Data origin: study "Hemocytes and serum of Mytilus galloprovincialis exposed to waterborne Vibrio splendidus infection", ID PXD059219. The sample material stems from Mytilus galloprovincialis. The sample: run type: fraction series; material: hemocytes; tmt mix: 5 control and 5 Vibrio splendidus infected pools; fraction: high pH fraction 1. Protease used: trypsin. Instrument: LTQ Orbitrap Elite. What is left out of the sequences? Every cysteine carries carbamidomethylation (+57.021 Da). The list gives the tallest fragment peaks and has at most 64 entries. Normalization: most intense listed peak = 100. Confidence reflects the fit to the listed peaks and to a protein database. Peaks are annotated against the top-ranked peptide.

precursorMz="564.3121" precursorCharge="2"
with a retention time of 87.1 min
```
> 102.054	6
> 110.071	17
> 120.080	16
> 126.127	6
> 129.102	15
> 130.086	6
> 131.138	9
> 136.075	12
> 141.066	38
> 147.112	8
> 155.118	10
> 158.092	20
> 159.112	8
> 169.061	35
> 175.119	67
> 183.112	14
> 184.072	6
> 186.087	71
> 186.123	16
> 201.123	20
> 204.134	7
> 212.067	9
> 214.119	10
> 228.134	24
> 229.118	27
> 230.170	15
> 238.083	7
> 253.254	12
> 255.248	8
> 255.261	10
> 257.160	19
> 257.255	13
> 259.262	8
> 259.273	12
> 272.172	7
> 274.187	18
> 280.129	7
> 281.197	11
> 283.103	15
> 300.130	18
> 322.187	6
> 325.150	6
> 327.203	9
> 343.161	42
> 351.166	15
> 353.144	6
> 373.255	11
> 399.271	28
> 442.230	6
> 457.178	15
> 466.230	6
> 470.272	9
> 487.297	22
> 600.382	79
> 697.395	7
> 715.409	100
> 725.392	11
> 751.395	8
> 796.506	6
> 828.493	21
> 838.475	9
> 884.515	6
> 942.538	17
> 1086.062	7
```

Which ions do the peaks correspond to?
175.119 y1, 274.187 y2, 373.255 y3, 487.297 y4, 600.382 y5, 715.409 y6, 828.493 y7, 942.538 y8, 186.087 b2, 300.130 b3, 257.160 y2-17, 470.272 y4-17, 697.395 y6-18, 169.061 b2-17, 283.103 b3-17, 158.092 a2, 186.123 internal-NV-28, 201.123 internal-ID-28, 214.119 internal-NV, 228.134 internal-NI, 229.118 internal-ID, 327.203 internal-LNV, 343.161 internal-NID, 442.230 internal-DLNV

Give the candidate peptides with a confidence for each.
ANNIDLNVVR
Match probability: 0.99
Also possible: none